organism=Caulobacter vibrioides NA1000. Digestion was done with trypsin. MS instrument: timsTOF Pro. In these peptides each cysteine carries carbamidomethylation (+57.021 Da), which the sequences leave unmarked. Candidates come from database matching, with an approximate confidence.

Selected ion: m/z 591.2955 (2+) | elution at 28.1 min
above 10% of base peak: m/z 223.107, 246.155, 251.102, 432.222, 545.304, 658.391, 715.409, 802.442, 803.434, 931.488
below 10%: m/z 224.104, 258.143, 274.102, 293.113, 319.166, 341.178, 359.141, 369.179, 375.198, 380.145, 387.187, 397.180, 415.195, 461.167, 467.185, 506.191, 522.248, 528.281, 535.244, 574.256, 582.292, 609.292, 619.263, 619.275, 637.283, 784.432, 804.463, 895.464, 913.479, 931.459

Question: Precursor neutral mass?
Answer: By the relation M = (m/z − 1.00728) × 2, M is 1180.576 Da.

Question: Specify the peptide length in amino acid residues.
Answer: It has 11 residues.

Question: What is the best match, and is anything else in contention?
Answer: SYESGLIGEAR - high, 99%

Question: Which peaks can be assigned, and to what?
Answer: 223.107 (a2), 246.155 (y2), 251.102 (b2), 258.143 (SGL internal), 274.102 (ESG internal), 293.113 (YE internal), 375.198 (y3), 380.145 (b3), 387.187 (ESGL internal), 415.195 (y4-NH3), 432.222 (y4), 506.191 (b5-H2O), 528.281 (y5-NH3), 545.304 (y5), 582.292 (prec-H2O++), 609.292 (a6), 619.275 (b6-H2O), 637.283 (b6), 658.391 (y6), 715.409 (y7), 784.432 (y8-H2O), 802.442 (y8), 913.479 (y9-H2O), 931.488 (y9)

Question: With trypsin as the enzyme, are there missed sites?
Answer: No missed cleavages.

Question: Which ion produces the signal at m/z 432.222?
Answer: m/z 432.222 = y4; the last 4 residues (GEAR), charge 1+.